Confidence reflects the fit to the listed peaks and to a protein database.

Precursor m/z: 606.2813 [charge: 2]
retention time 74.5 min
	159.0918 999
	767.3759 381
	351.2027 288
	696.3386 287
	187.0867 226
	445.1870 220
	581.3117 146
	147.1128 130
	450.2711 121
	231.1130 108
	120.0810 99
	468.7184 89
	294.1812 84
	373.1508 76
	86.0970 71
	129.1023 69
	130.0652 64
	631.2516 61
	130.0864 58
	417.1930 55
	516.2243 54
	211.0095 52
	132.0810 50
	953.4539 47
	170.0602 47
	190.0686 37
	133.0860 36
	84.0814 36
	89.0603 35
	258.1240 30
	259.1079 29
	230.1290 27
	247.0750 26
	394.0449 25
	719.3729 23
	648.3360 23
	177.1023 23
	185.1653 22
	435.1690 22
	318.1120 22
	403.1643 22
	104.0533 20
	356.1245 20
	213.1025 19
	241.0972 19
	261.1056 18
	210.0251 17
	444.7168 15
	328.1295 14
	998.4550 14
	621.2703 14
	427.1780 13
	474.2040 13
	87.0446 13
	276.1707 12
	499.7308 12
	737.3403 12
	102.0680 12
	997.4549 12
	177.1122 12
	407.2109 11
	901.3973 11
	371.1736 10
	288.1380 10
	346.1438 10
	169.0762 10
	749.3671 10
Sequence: (pyro)-QFWADMVGFK
How sure: 99%
Modified residues: cyclisation to pyroglutamate on the N-terminus; Bond coverage: 8 of 9; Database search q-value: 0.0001; Protein match: Perosamine synthetase (rfbE, P72893); Position in protein: 221-230; Residues the ladder does not order: Q1-F2
Identified fragments:
| m/z | ion |
|---|---|
| 147.1128 | y1 |
| 294.1812 | y2 |
| 351.2027 | y3 |
| 450.2711 | y4 |
| 581.3117 | y5 |
| 696.3386 | y6 |
| 767.3759 | y7 |
| 953.4539 | y8 |
| 259.1079 | b2 |
| 445.1870 | b3 |
| 516.2243 | b4 |
| 631.2516 | b5 |
| 129.1023 | y1-H2O |
| 130.0864 | y1-NH3 |
| 276.1707 | y2-H2O |
| 749.3671 | y7-H2O |
| 468.7184 | y8-NH3^2 |
| 241.0972 | b2-H2O |
| 427.1780 | b3-H2O |
| 231.1130 | a2 |
| 417.1930 | a3 |
| 230.1290 | internal WA-CO |
| 247.0750 | internal DM |
| 258.1240 | internal WA |
| 288.1380 | internal MVG |
| 318.1120 | internal ADM |
| 346.1438 | internal DMV |
| 373.1508 | internal WAD |
| 403.1643 | internal DMVG |
| 84.0814 | imm. K-NH3 |
| 104.0533 | imm. M |
| 120.0810 | imm. F |
| 159.0918 | imm. W |

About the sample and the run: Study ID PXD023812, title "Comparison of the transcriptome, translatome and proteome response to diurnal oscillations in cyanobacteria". The origin of the sample is Synechocystis sp. PCC 6803 substr. GT-I. The sample: strain: PCC 6803 substrain GT-I; material: cells; medium: BG-11; setting: turbidostat photobioreactor, artificial day-night light regime, 7% CO2. The peptides result from digestion with trypsin. The measurements used Q Exactive HF as the mass spectrometer and HCD for fragmentation.